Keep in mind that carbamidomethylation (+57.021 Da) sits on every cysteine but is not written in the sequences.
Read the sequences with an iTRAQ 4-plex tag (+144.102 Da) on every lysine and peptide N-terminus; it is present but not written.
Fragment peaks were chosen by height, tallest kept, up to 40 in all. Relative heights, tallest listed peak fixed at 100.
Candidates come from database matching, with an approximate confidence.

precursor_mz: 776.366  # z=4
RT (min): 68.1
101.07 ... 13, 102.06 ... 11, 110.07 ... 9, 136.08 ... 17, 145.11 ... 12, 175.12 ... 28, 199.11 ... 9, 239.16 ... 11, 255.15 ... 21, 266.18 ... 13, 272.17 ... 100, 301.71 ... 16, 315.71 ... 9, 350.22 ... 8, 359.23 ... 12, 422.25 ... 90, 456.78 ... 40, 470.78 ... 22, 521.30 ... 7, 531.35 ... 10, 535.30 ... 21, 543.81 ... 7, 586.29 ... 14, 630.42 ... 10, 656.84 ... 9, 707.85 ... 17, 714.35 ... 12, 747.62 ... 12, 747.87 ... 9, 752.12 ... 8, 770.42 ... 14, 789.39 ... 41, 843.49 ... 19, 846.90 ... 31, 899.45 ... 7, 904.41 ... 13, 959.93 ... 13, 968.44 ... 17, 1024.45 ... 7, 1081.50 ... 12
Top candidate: NKVSGS[Phospho]PEQDDYSSGRQEALGQEPR
Confidence in the match: likely
Runners-up: NKVS[Phospho]GSPEQDDYSSGRQEALGQEPR (unlikely)
Too few site-determining ions to place the modification firmly.
Protein match: RNA-binding protein 45 (Rbm45, Q8BHN5) | Organism: Mus musculus
Marked peaks (top candidate):
101.07 ... 13 <imm. Q>, 102.06 ... 11 <imm. E>, 110.07 ... 9 <unknown>, 136.08 ... 17 <imm. Y>, 145.11 ... 12 <intact tag>, 175.12 ... 28 <y1>, 199.11 ... 9 <unknown>, 239.16 ... 11 <unknown>, 255.15 ... 21 <y2-NH3>, 266.18 ... 13 <b2 2+>, 272.17 ... 100 <y2>, 301.71 ... 16 <unknown>, 315.71 ... 9 <b3 2+>, 350.22 ... 8 <b4-H2O 2+>, 359.23 ... 12 <b4 2+>, 422.25 ... 90 <b6-H3PO4 2+>, 456.78 ... 40 <unknown>, 470.78 ... 22 <b7-H3PO4 2+>, 521.30 ... 7 <unknown>, 531.35 ... 10 <b2>, 535.30 ... 21 <b8-H3PO4 2+>, 543.81 ... 7 <unknown>, 586.29 ... 14 <y5>, 630.42 ... 10 <b3>, 656.84 ... 9 <b10-H3PO4 2+>, 707.85 ... 17 <y13 2+>, 714.35 ... 12 <b11-H3PO4 2+>, 747.62 ... 12 <unknown>, 747.87 ... 9 <unknown>, 752.12 ... 8 <unknown>, 770.42 ... 14 <y7>, 789.39 ... 41 <y14 2+>, 843.49 ... 19 <b6-H3PO4>, 846.90 ... 31 <y15 2+>, 899.45 ... 7 <y8>, 904.41 ... 13 <y16 2+>, 959.93 ... 13 <y17-NH3 2+>, 968.44 ... 17 <y17 2+>, 1024.45 ... 7 <y18-NH3 2+>, 1081.50 ... 12 <y19 2+>

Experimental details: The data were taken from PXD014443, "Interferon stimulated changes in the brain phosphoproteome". Organism of origin: Mus musculus. Experimental condition: material: primary astrocytes; extract: singly phosphorylated peptides; fraction: 2. Digestion protease: trypsin. Instrument for these spectra: Q Exactive.